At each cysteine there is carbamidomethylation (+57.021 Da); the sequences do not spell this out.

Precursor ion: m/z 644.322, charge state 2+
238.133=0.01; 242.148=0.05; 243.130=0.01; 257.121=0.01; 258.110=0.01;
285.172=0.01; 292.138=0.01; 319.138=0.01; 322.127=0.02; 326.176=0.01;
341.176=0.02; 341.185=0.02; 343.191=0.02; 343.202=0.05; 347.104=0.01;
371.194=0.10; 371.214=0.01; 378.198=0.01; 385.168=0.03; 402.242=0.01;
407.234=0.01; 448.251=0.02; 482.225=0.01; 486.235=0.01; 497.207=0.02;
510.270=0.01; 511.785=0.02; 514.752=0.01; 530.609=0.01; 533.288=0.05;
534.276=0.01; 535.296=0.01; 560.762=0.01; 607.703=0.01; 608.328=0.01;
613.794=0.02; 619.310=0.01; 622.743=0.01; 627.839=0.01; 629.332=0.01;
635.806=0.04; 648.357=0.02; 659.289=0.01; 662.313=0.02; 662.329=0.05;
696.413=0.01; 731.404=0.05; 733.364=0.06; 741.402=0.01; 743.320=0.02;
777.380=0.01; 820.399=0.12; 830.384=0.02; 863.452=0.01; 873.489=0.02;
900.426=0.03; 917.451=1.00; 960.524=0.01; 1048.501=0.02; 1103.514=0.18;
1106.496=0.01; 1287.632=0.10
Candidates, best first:
1. AIGEPSAEMVQR (0.99)
Mods: none; Chemical formula: C53H90N16O19S; Share of listed intensity explained: 70%; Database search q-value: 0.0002; Protein: Xaa-pro aminopeptidase (CCNA_01593, A0A0H3C8H0); Residues: 422-433; Measured neutral mass: 1286.629 Da; Stretches of unproven order: A1-I2, V10-R12
Explained peaks: 242.148 -> b3, 371.194 -> b4, 402.242 -> y3, 514.752 -> y9-H2O++, 533.288 -> y4, 635.806 -> parent-NH3++, 662.329 -> y5, 733.364 -> y6, 820.399 -> y7, 900.426 -> y8-NH3, 917.451 -> y8, 1103.514 -> y10, 1287.632 -> parent

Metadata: The sample was obtained from Caulobacter vibrioides NA1000. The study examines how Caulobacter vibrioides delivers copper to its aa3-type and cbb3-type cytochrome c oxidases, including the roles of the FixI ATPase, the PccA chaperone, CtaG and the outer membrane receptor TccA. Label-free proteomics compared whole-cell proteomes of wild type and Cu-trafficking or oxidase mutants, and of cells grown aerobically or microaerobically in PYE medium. Sample conditions: strain: NA1000; material: whole cells. The proteins were cleaved with trypsin. The instrument used was timsTOF Pro.